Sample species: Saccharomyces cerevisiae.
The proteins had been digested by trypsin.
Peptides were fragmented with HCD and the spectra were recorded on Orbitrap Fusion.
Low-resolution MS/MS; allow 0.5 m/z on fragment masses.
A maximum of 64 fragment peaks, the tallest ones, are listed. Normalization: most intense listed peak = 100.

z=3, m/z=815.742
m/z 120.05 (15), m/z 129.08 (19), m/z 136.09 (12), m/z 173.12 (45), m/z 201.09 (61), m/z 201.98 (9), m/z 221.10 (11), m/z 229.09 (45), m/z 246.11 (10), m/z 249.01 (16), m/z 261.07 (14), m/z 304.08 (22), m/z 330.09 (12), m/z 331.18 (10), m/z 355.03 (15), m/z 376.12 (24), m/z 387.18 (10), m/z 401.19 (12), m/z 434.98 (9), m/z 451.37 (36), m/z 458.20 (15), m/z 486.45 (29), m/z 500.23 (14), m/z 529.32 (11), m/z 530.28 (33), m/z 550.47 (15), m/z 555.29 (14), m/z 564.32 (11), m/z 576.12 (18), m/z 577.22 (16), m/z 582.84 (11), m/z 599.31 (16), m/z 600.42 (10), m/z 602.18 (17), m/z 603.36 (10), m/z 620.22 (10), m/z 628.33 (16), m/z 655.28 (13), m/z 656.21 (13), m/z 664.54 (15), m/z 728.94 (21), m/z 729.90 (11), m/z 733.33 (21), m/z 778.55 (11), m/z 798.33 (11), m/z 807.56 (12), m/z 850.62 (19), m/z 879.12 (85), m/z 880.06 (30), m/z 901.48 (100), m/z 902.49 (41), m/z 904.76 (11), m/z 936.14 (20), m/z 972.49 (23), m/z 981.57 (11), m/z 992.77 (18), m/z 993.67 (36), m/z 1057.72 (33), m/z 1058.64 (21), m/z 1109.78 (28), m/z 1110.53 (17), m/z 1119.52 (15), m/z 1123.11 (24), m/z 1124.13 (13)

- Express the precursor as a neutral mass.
  Multiplying (m/z − 1.00728) by 3 gives a neutral mass of 2444.204 Da.

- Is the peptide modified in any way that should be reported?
  Yes. Modification entry: a heavy SILAC label on R23 and a heavy SILAC label on K24.

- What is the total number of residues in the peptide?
  Length: 24 residues.

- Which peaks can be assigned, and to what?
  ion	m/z
y5	620.22
y14++	728.94
y15++ +V	778.55
y17++ +GS	850.62
y18++ +G	879.12
y21++ +EDI	1057.72
y22++ +M	1123.11
b2 +SL	201.09
b5 +MED	576.12
b12-H2O++	550.47
a2	173.12
a3 or y2-NH3	304.08
Y immonium	136.09

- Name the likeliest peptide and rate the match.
    SLMEDIGGSVGAYSSSQGVEGIR(+10)K(+8) | very strong

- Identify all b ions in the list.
  b2 and b5.